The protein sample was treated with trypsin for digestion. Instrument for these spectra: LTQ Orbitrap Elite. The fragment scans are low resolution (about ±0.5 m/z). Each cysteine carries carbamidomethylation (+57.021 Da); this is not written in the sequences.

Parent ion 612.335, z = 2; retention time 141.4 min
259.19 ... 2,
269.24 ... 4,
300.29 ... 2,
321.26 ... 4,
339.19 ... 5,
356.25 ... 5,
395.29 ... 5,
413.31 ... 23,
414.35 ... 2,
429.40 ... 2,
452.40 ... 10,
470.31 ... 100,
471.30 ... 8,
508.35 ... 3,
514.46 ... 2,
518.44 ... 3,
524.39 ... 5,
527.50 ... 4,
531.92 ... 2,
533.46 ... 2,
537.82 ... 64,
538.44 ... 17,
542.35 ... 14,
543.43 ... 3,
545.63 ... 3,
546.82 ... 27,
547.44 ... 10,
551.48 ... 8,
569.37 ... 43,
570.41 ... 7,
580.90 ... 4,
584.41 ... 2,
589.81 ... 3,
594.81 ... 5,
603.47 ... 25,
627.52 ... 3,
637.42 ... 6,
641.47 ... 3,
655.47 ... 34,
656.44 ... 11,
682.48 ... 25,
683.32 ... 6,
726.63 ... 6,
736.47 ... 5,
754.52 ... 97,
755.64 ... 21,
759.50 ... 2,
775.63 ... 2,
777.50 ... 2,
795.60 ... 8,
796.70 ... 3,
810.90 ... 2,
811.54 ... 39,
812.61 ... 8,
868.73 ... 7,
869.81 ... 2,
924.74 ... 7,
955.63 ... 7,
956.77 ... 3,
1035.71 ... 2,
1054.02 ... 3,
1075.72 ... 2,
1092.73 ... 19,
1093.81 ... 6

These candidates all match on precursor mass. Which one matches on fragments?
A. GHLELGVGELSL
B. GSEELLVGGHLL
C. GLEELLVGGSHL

It is C, GLEELLVGGSHL. Matched fragment ions of the b and y series: 3 for A, 2 for B and 20 for C.

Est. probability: 0.99
Explained peaks: 269.24 [y2], 356.25 [y3], 413.31 [y4], 470.31 [y5], 569.37 [y6], 682.48 [y7], 795.60 [y8], 924.74 [y9], 527.50 [y10++], 300.29 [b3], 429.40 [b4], 542.35 [b5], 655.47 [b6], 754.52 [b7], 811.54 [b8], 955.63 [b10], 1092.73 [b11], 546.82 [b11++], 395.29 [y4-H2O], 452.40 [y5-H2O], 551.48 [y6-H2O], 777.50 [y8-H2O], 524.39 [b5-H2O], 637.42 [b6-H2O], 736.47 [b7-H2O], 603.47 [parent-H2O++], 414.35 [y4 isotope], 471.30 [y5 isotope], 543.43 [b5 isotope], 570.41 [y6 isotope], 656.44 [b6 isotope], 683.32 [y7 isotope], 755.64 [b7 isotope], 796.70 [y8 isotope], 812.61 [b8 isotope], 956.77 [b10 isotope], 1093.81 [b11 isotope]